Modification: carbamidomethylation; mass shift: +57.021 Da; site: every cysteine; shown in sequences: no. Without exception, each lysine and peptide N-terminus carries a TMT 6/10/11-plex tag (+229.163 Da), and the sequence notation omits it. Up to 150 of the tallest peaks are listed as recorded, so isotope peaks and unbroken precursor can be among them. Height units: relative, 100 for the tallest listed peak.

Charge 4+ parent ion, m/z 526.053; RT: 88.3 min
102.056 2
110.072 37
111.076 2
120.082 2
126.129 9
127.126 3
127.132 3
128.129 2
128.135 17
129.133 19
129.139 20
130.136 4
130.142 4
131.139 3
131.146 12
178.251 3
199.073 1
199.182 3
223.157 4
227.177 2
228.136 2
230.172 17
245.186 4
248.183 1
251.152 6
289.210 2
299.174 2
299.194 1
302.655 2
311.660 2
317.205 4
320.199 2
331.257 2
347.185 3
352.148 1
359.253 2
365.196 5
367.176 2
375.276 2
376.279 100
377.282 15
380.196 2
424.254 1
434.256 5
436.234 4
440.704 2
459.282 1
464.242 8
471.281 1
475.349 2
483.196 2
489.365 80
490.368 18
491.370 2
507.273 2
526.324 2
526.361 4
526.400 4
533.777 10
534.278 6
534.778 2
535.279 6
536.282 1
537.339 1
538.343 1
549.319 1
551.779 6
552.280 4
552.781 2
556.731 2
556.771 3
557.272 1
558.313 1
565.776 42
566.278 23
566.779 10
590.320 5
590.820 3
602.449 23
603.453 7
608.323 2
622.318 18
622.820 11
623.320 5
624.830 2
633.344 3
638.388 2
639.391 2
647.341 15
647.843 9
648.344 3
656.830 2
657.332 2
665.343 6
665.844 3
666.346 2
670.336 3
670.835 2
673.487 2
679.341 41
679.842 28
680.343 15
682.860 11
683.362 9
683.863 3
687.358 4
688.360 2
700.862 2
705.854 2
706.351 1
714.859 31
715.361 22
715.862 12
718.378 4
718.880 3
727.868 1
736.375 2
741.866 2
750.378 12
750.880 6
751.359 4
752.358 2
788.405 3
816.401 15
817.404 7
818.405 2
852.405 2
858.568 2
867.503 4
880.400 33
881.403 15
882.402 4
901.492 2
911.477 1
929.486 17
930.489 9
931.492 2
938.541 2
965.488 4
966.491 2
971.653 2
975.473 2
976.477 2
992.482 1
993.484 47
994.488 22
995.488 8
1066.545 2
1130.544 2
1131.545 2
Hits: {"SM[+15.9949]ASEEIHLNAALLK": "firm, 99%"}
Mods: oxidation on M2; Formula: C86[13C]8H159N21[15N]2O28S; Explained intensity: 82%; Bonds covered: 14 of 14; Protein: 4Fe-4S ferredoxin-type domain-containing protein (Dhaf_3083, B8G045)
Fragment ions: 376.279 is y1 +K, 489.365 is y2 +L, 245.186 is y2 2+, 602.449 is y3 +L, 673.487 is y4 +A, 858.568 is y6 +NA, 971.653 is y7 +L, 317.205 is b1 +S, 464.242 is b2 +M[+15.9949], 535.279 is b3 +A, 622.318 is b4 +S, 751.359 is b5 +E, 880.400 is b6 +E, 993.484 is b7 +I, 1130.544 is b8 +H, 565.776 is b8 2+, 679.341 is b10 2+ +LN, 714.859 is b11 2+ +A, 750.378 is b12 2+ +A, 359.253 is y1-NH3, 471.281 is b3-CH4SO, 558.313 is b4-CH4SO, 687.358 is b5-CH4SO, 816.401 is b6-CH4SO, 929.486 is b7-CH4SO, 975.473 is b7-H2O, 1066.545 is b8-CH4SO, 556.771 is b8-H2O 2+, 670.336 is b10-H2O 2+, 705.854 is b11-H2O 2+, 741.866 is b12-NH3 2+, 289.210 is a1, 852.405 is a6, 965.488 is a7, 199.182 is int. LL-CO, 223.157 is int. IH-CO, 227.177 is int. LL, 228.136 is int. LN, 251.152 is int. IH, 299.174 is int. LNA, 365.196 is int. HLN, 380.196 is int. EIH, 436.234 is int. HLNA, 102.056 is imm(E), 110.072 is imm(H), 230.172 is whole tag, 126.129 is tag reporter, 127.126 is tag reporter, 127.132 is tag reporter, 128.129 is tag reporter, 128.135 is tag reporter, 129.133 is tag reporter, 129.139 is tag reporter, 130.136 is tag reporter, 130.142 is tag reporter, 131.139 is tag reporter, 131.146 is tag reporter, 111.076 is imm(H) isotope, 377.282 is y1 isotope, 490.368 is y2 isotope, 491.370 is y2 2nd isotope, 536.282 is b3 isotope, 557.272 is b8-H2O 2+ isotope, 566.278 is b8 2+ isotope, 566.779 is b8 2+ 2nd isotope, 603.453 is y3 isotope, 623.320 is b4 isotope, 670.835 is b10-H2O 2+ isotope, 679.842 is b10 2+ isotope, 680.343 is b10 2+ 2nd isotope, 688.360 is b5-CH4SO isotope, 706.351 is b11-H2O 2+ isotope, 715.361 is b11 2+ isotope, 715.862 is b11 2+ 2nd isotope, 750.880 is b12 2+ isotope, 752.358 is b5 isotope, 817.404 is b6-CH4SO isotope, 818.405 is b6-CH4SO 2nd isotope, 881.403 is b6 isotope, 882.402 is b6 2nd isotope, 930.489 is b7-CH4SO isotope, 931.492 is b7-CH4SO 2nd isotope, 966.491 is a7 isotope, 976.477 is b7-H2O isotope, 994.488 is b7 isotope, 995.488 is b7 2nd isotope, 1131.545 is b8 isotope

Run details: The specimen is from Desulfitobacterium hafniense DCB-2. Sample details: strain: DCB-2; material: cells; extract: OFF-Gel peptide fraction; fraction: 05. The proteins were cleaved with trypsin. Fragmentation was carried out by HCD, with Orbitrap Fusion Lumos as the instrument.